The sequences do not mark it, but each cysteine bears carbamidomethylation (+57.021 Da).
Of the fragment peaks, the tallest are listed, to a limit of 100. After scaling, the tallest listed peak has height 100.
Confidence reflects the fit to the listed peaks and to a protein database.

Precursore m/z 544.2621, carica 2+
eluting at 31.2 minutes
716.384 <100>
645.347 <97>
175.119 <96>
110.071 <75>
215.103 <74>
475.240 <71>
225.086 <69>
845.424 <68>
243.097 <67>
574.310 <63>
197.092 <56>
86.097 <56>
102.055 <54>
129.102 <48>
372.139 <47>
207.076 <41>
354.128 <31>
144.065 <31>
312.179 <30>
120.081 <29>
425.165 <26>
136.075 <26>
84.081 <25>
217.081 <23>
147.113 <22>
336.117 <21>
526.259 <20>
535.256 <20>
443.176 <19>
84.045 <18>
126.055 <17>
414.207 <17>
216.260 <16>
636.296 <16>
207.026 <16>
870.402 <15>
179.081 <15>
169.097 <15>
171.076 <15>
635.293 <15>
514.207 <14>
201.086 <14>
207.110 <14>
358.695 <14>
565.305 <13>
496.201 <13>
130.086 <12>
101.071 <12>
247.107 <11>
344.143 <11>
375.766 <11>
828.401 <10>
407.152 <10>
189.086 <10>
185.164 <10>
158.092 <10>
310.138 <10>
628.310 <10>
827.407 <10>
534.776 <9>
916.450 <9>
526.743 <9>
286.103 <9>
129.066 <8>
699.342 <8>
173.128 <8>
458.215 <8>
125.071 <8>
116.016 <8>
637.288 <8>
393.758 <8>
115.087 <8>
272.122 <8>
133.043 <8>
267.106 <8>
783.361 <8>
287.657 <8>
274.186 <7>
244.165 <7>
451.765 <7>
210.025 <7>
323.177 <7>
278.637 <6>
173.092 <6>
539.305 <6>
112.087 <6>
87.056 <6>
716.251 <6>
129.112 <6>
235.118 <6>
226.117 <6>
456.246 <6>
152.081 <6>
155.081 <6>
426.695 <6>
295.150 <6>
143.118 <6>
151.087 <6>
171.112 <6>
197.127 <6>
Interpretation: (ac)-EAEAAVYHR
Probability: 0.80
Precursor neutral mass: 1086.510 Da
Fragment matches: 84.05 immonium E-H2O, 102.06 immonium E, 110.07 immonium H, 112.09 immonium R-NH3, 129.11 immonium R, 136.08 immonium Y, 143.12 int. AV-CO, 144.07 a(1)+, 158.09 y(1)-NH3+, 171.11 int. AV, 173.09 int. AE-CO, 175.12 y(1)+, 201.09 int. AE, 215.10 a(2)+, 225.09 b(2)-H2O+, 243.10 b(2)+, 272.12 int. AEA, 287.66 y(4)++, 295.15 y(2)-NH3+, 312.18 y(2)+, 323.18 y(5)++, 344.14 a(3)+, 354.13 b(3)-H2O+, 358.70 y(6)++, 372.14 b(3)+, 414.21 y(7)-H2O++, 425.17 b(4)-H2O+, 443.18 b(4)+, 458.22 y(3)-NH3+, 475.24 y(3)+, 496.20 b(5)-H2O+, 535.26 parent-H2O++, 574.31 y(4)+, 645.35 y(5)+, 716.38 y(6)+, 827.41 y(7)-H2O+, 828.40 y(7)-NH3+, 845.42 y(7)+

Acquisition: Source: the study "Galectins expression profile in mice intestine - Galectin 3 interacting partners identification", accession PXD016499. Taxon: Mus musculus. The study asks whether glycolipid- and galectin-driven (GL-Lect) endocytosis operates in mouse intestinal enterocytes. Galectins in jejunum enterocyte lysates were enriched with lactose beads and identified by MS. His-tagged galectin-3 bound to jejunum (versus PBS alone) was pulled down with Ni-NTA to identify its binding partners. The proteins had been digested by trypsin. Fragmentation was carried out by HCD.